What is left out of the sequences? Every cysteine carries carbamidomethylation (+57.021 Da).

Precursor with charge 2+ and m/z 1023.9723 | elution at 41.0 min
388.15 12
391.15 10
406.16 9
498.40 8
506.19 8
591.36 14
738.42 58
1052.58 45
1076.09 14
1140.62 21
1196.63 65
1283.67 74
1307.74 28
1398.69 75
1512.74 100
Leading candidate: EEFENDSGSSQVFW(diox)LLK (prob. 0.85)
Calculated mass: 2045.9218 Da; Precursor mass error: +4.0 ppm; Observed mass: 2045.930 Da
Assignments:
388.15 12 b3-H2O
391.15 10 ?
406.16 9 b3
498.40 8 ?
506.19 8 int FEND
591.36 14 y4
738.42 58 y5
1052.58 45 y8
1076.09 14 ?
1140.62 21 ?
1196.63 65 y10
1283.67 74 y11
1307.74 28 ?
1398.69 75 y12
1512.74 100 y13

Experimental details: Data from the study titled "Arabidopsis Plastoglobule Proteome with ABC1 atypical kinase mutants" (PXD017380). The sample derives from Arabidopsis thaliana. Enzymatic digestion was performed using trypsin. The spectra were recorded on Q Exactive.